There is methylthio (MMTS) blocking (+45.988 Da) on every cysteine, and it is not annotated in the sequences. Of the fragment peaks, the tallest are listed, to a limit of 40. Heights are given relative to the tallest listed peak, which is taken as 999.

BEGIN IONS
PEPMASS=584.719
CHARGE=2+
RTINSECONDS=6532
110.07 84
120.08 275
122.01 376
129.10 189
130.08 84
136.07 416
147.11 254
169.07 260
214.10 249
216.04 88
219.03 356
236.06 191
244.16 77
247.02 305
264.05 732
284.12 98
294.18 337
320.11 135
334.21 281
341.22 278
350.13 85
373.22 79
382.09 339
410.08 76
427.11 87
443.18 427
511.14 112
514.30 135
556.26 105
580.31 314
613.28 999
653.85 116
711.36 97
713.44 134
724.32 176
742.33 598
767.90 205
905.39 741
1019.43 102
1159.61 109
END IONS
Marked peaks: {"y2": 294.18, "y3": 443.18, "y4": 556.26, "y5": 613.28, "y6": 742.33, "y7": 905.39, "y8": 1019.43, "b2": 264.05, "b3": 427.11, "y1-H2O": 129.10, "y6-H2O": 724.32, "b2-NH3": 247.02, "b3-NH3": 410.08, "a1": 122.01, "a2": 236.06, "internal GLC": 320.11, "internal YEG": 350.13, "imm. F": 120.08, "imm. Y": 136.07}
Matches:
1. CNYEGLCFK (confident)
Modified residues: only the fixed ones
Monoisotopic mass: 1167.4221 Da
Intensity explained: 63%
From protein: Transthyretin-like family protein (HPBE_LOCUS12857, A0A183FWM6)
Measured neutral mass: 1167.423 Da

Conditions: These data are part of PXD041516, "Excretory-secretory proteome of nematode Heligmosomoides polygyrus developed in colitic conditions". Sampled organism(s): Heligmosomoides polygyrus bakeri. Experimental condition: material: excretory-secretory products; time: L4 stage (6 days post infection). The protease here was trypsin. Recorded on LTQ Orbitrap Elite.